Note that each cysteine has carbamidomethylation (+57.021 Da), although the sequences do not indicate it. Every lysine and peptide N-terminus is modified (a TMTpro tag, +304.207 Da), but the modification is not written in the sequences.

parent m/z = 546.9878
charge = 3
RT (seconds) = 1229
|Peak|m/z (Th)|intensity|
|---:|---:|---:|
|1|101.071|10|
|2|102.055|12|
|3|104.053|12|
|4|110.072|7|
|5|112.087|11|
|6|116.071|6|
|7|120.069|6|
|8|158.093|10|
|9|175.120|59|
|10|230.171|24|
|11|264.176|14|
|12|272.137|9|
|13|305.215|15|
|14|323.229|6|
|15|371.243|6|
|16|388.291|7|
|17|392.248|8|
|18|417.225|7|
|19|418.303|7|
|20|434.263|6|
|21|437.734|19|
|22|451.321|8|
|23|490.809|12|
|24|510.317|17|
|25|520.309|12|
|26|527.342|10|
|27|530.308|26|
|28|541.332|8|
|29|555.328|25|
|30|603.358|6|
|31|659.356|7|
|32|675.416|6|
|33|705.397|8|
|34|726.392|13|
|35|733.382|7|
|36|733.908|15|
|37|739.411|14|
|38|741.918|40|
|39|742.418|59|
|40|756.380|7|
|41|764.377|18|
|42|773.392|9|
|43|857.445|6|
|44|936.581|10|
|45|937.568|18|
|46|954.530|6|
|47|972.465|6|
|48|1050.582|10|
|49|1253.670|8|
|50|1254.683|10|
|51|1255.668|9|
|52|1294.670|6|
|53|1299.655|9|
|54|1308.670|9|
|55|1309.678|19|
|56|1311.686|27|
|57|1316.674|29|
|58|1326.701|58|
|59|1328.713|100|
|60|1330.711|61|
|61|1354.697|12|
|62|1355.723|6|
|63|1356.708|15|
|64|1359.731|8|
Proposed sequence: EKNEIQNR
Confidence in the match: 99%
Could also be: n/a
Elemental formula: C57[13C]14H121N17[15N]4O22
Theoretical neutral mass: 1637.9346 Da
Mass error: +4.2 ppm
Explained intensity: 22%
Bonds covered: 6 of 7
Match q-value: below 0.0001
Taxon: Mus musculus
Ions assigned: 175.12 y(1); 417.23 y(3); 530.31 y(4); 659.36 y(5); 773.39 y(6); 603.36 y(7)^2; 434.26 b(1); 490.81 b(3)^2; 555.33 b(4)^2; 158.09 y(1)-NH3; 272.14 y(2)-NH3; 756.38 y(6)-NH3; 101.07 imm Q; 102.06 imm E; 112.09 imm R-NH3; 305.22 tag ion

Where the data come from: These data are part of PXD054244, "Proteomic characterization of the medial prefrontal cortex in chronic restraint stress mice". The sample comes from Mus musculus. Experimental condition: material: medial prefrontal cortex. The sample was digested using trypsin. Acquisition instrument: Orbitrap Fusion Lumos.